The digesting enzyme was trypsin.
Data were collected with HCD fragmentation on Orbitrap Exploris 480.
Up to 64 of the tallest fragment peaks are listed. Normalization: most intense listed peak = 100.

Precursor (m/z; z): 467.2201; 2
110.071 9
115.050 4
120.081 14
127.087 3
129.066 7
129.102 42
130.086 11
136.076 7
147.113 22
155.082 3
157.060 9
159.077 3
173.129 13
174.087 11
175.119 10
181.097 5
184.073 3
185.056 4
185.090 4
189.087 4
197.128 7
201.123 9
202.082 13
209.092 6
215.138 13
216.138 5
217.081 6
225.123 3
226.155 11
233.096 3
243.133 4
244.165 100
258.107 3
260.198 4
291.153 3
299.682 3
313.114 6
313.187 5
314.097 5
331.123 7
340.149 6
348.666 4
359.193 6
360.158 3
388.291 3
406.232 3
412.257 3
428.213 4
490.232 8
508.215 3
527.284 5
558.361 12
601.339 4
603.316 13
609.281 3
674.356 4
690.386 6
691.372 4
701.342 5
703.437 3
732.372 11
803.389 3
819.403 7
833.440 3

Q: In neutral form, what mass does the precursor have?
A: Result 932.426 Da; calc: (m/z − 1.00728) × 2.

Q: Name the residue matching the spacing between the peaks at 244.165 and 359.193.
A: The interval measures 115.028 and matches aspartate (D), residue mass 115.027.

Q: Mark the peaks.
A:
- 147.113: y1+ +K
- 244.165: y2+ +P
- 359.193: y3+ +D
- 490.232: y4+ +M
- 603.316: y5+ +L
- 202.082: b2+ +NS
- 331.123: b3+ +E
- 129.102: y1-H2O+
- 130.086: y1-NH3+
- 226.155: y2-H2O+
- 184.073: b2-H2O+
- 185.056: b2-NH3+
- 313.114: b3-H2O+
- 314.097: b3-NH3+
- 174.087: a2+
- 189.087: internal SE-CO
- 215.138: internal EL-CO
- 217.081: internal SE
- 225.123: internal EL-H2O
- 243.133: internal EL
- 360.158: internal LMD

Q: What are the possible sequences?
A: NSELMDPK, probability 0.99

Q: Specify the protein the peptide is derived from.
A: Golgi apparatus protein 1 (Glg1, Q61543), residues 905 to 912.

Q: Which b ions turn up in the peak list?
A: b2 and b3.